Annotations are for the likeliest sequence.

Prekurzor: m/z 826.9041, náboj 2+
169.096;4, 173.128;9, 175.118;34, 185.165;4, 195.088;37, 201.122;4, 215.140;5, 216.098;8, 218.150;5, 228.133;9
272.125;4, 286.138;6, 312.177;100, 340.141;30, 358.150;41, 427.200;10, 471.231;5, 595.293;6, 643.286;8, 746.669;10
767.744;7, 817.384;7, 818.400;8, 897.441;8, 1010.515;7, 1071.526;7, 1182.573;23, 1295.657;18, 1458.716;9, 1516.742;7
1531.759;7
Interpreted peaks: 175.118 [y1 +R]; 312.177 [y2 +H]; 427.200 [y3 +D]; 897.441 [y7]; 1010.515 [y8 +L]; 1182.573 [y10 +GD]; 1295.657 [y11 +I]; 1458.716 [y12 +Y]; 195.088 [b2 +HG]; 358.150 [b3 +Y]; 471.231 [b4 +I]; 643.286 [b6 +GD]; 340.141 [b3-H2O]; 286.138 [internal IGD]
Ranked matches: {"HGYIGDLEIIDDHR": "99%"}
Modifications: none
Monoisotopic mass: 1651.7954 Da
Matched intensity: 75%
Bonds covered: 8 of 13
Order not fixed by the main ion series: H1-G2, G5-D6, E8-D11

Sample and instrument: Sample details: organism: marine phytoplankton community (marine metagenome); material: seawater particulate biomass on GFF filter; setting: coastal Antarctic surface ocean, shipboard incubation. Proteins were digested with trypsin. Instrument = Orbitrap Fusion.